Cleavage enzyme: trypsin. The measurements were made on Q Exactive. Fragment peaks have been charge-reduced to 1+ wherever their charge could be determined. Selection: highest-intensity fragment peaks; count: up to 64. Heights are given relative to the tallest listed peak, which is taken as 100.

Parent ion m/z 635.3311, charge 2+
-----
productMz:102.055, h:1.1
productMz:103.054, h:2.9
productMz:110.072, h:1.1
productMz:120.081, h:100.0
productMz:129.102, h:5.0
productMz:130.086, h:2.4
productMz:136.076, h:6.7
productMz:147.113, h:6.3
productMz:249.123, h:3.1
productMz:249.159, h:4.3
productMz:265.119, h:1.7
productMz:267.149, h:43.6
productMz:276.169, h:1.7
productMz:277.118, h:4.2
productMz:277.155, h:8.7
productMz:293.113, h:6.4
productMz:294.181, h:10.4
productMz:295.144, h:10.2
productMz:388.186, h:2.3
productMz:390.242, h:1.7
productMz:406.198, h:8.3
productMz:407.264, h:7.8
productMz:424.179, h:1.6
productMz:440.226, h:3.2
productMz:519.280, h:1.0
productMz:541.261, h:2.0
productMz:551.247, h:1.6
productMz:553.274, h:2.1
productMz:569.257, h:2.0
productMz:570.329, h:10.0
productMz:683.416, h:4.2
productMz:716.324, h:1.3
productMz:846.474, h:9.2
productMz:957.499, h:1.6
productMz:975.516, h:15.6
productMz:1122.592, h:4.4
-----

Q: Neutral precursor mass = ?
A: 1268.648 Da. Working: subtract the proton mass 1.00728 from the m/z, then multiply by 2.

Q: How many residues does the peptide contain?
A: The peptide is 9 residues long.

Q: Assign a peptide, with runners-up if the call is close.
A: FFEYIYLFK (almost certain)

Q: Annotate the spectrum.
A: 102.055 is E immonium, 120.081 is F immonium, 129.102 is y1-18, 130.086 is y1-17, 136.076 is Y immonium, 147.113 is y1, 249.123 is int(FE-28), 265.119 is int(EY-28), 267.149 is a2, 276.169 is y2-18, 277.118 is int(FE), 277.155 is y2-17, 293.113 is int(EY), 294.181 is y2, 295.144 is b2, 388.186 is int(EYI-18), 390.242 is y3-17, 406.198 is int(EYI), 407.264 is y3, 569.257 is int(EYIY), 570.329 is y4, 683.416 is y5, 846.474 is y6, 957.499 is y7-18, 975.516 is y7, 1122.592 is y8

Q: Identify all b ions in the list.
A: b2.

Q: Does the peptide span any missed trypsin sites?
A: No.